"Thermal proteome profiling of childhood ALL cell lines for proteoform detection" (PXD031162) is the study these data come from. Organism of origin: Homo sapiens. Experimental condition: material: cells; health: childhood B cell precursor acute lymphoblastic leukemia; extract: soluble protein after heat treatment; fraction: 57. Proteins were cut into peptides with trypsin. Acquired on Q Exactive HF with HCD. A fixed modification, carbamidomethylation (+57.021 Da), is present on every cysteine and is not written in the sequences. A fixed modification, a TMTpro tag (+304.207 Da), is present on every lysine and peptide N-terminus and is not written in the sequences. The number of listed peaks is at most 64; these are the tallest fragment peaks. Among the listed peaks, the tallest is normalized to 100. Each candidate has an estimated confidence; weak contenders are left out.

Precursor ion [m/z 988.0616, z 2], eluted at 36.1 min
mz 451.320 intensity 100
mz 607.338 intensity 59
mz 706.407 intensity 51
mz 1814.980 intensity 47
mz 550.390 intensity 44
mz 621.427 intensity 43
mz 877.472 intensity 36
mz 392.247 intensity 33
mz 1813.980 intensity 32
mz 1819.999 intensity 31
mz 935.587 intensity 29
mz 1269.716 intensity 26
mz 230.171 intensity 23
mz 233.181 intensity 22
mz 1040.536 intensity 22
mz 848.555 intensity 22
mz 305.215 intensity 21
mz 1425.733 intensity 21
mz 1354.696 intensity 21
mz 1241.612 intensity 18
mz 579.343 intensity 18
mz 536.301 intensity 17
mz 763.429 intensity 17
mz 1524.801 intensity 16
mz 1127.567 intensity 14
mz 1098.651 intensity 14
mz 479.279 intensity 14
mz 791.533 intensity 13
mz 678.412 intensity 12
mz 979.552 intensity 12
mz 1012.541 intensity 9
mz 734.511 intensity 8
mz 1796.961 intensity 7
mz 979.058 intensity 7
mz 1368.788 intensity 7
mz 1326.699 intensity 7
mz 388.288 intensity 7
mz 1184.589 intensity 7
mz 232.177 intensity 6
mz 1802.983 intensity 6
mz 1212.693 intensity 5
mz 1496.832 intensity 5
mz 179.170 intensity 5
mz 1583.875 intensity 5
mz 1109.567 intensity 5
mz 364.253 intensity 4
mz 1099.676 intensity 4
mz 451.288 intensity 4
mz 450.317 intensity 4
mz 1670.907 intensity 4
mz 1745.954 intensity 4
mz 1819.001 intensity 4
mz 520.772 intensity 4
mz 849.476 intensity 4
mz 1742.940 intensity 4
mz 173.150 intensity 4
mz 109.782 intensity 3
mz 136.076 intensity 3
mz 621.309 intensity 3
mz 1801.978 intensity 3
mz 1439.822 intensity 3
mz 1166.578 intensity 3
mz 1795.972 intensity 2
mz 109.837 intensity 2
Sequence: SSGAVGNYSGGLAVK (confident, 99%)
Molecular formula: C74[13C]14H145N19[15N]4O27; Cleavages seen: 14 of 14; Source protein: Methylated-DNA--protein-cysteine methyltransferase (MGMT, P16455); Position in protein: 151-165; Precursor neutral mass: 1974.109 Da
Peak annotations: 136.076 immonium Y, 305.215 whole tag, 364.253 a1, 392.247 b1, 451.288 a2, 451.320 y1, 479.279 b2, 536.301 b3, 550.390 y2, 579.343 a4, 607.338 b4, 621.427 y3, 678.412 a5, 706.407 b5, 734.511 y4, 763.429 b6, 791.533 y5, 848.555 y6, 849.476 a7, 877.472 b7, 935.587 y7, 979.058 p-H2O++, 979.552 p-NH3++, 1012.541 a8, 1040.536 b8, 1098.651 y8, 1109.567 b9-H2O, 1127.567 b9, 1166.578 b10-H2O, 1184.589 b10, 1212.693 y9, 1241.612 b11, 1269.716 y10, 1326.699 a12, 1354.696 b12, 1368.788 y11, 1425.733 b13, 1439.822 y12, 1496.832 y13, 1524.801 b14, 1583.875 y14